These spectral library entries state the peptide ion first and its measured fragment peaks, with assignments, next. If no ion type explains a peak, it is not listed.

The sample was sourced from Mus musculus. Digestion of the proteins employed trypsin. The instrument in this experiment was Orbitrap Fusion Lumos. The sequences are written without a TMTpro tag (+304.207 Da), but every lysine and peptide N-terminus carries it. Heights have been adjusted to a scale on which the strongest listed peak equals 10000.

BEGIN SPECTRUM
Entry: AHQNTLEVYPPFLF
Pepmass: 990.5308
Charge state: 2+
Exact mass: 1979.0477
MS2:
120.080, 1833 <immonium F>
195.112, 625 <int PP>
217.133, 1028 <int PF-CO>
233.127, 421 <int YP-CO>
245.127, 2147 <int PF>
261.122, 542 <int YP>
279.170, 388 <y2>
342.180, 2426 <int PPF>
358.212, 1228 <int PFL>
376.250, 894 <b1>
455.264, 2357 <int PPFL>
485.314, 621 <a2>
513.308, 1699 <b2>
523.289, 1547 <y4>
620.342, 8359 <y5>
641.367, 1577 <b3>
755.409, 1760 <b4>
838.448, 1487 <b5-H2O>
856.457, 2869 <b5>
951.529, 825 <b6-H2O>
969.540, 2395 <b6>
1070.591, 809 <a7>
1080.572, 762 <b7-H2O>
1098.581, 10000 <b7>
1169.651, 516 <a8>
1179.646, 440 <b8-H2O>
1197.649, 4106 <b8>
1332.718, 756 <a9>
1360.712, 1451 <b9>
END SPECTRUM
How sure: 99%